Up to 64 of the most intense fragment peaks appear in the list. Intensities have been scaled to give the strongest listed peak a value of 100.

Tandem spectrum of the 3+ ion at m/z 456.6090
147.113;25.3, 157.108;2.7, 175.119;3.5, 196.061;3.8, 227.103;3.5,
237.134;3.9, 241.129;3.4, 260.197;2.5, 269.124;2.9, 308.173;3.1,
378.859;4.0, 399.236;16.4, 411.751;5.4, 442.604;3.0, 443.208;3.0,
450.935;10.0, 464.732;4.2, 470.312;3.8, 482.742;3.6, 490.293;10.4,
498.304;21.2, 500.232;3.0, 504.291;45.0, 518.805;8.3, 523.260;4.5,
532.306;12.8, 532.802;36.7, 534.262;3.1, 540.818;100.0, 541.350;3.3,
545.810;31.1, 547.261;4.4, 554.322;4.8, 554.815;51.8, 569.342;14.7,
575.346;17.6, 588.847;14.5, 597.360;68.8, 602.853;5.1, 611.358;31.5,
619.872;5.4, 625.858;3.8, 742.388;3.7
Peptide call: RELVAPRANTLK
Estimated probability: 0.99
Modifications: none
Elemental formula: C59H106N20O17
Calculated mass: 1366.8045 Da
Precursor error: +0.5 ppm
Intensity explained: 54%
Bonds covered: 7 of 11
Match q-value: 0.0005
Neutral mass: 1366.805 Da
Stretches of unproven order: R1-L3, P6-R7, A8-N9
Annotation: 147.113 = y1, 260.197 = y2, 269.124 = b2-NH3, 399.236 = b3, 411.751 = b7 2+, 450.935 = precursor-NH3 3+, 470.312 = a4, 498.304 = b4, 504.291 = b9 2+, 545.810 = b10-H2O 2+, 554.815 = b10 2+, 569.342 = b5, 597.360 = y11-H2O 2+, 611.358 = b11 2+

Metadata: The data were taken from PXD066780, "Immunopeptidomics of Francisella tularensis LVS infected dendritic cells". Enzyme: none (no digestion step). These spectra were measured on Q Exactive.